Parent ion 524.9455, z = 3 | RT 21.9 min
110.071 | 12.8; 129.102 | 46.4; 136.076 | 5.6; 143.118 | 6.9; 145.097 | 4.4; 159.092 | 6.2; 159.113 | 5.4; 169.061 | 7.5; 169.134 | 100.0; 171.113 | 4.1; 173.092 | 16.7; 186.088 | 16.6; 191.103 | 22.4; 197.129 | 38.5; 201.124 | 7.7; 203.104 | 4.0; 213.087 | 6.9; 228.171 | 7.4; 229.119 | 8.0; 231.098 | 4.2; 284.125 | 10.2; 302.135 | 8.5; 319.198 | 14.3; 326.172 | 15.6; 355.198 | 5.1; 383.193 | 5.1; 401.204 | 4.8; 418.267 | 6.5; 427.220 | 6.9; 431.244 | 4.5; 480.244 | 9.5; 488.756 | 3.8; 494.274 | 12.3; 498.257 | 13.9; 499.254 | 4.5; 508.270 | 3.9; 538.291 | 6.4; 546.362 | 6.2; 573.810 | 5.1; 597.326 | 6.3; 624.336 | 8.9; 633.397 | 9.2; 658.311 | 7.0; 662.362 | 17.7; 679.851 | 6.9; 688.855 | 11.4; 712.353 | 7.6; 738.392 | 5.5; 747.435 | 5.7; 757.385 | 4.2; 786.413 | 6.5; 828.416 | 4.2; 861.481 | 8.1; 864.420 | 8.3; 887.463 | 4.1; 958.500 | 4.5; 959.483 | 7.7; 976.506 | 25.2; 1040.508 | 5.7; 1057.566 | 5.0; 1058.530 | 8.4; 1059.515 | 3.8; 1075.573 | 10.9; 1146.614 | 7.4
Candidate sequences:
1. PVETAVDNNSKVKTA	almost certain, 99%
Molecular formula: C66H113N19O25; Precursor mass error: -0.5 ppm; Share of listed intensity explained: 70%; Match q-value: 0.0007; Protein: Anamorsin (CIAPIN1, Q6FI81); Location: 98-112; Organism: Homo sapiens; Measured neutral mass: 1571.815 Da; Residues whose order the peaks leave open: T14-A15
Assigned peaks: 169.134 a2 | 197.129 b2 | 976.506 y9 | 191.103 y2 | 173.092 y2-H2O | 326.172 b3 | 319.198 y3 | 498.257 b5 | 688.855 y13++ | 1075.573 y10 | 284.125 ETA-H2O internal | 480.244 b5-H2O | 633.397 y6 | 624.336 y12++ | 302.135 ETA internal | 861.481 y8 | 229.119 VE internal | 201.124 y4-NH3++ | 959.483 y9-NH3 | 712.353 b7 | 228.171 KV internal | 1146.614 y11 | 143.118 AV-CO internal | 427.220 b4 | 213.087 ET-H2O internal | 679.851 y13-H2O++ | 418.267 y4 | 538.291 y10++ | 597.326 b6 | 546.362 y5 | 747.435 y7 | 738.392 y14++ | 573.810 y11++ | 1057.566 y10-H2O | 401.204 VETA internal | 958.500 y9-H2O | 431.244 y8++ | 231.098 ET internal | 171.113 AV internal | 203.104 ET-CO internal | 488.756 y9++

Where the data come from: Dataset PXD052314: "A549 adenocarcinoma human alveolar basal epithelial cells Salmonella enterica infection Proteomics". The study covers Escherichia coli and Homo sapiens. Sample details: strain: A549; material: cells. The peptides went into the measurement without being digested by a protease. Tandem mass spectra were obtained on Orbitrap Exploris 480 by means of HCD fragmentation.